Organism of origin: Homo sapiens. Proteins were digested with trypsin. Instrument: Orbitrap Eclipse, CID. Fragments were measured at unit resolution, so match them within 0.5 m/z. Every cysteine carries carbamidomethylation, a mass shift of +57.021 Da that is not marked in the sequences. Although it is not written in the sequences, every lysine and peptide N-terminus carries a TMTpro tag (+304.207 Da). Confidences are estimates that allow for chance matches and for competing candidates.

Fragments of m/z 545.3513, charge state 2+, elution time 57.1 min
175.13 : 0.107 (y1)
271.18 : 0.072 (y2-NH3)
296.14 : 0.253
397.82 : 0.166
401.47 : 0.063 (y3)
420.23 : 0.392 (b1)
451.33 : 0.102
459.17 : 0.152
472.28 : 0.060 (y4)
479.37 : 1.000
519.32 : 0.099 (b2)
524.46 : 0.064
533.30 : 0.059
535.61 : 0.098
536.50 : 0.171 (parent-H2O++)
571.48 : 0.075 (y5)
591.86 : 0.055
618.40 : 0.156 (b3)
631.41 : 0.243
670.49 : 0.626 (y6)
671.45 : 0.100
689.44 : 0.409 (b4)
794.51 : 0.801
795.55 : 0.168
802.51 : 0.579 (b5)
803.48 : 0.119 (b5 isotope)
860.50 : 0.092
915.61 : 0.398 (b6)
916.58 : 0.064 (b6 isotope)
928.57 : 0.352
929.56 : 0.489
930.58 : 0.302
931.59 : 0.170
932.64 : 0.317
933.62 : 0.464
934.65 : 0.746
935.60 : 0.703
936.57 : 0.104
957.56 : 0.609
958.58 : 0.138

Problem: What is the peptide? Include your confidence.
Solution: DVVALIR [highly likely, 95%]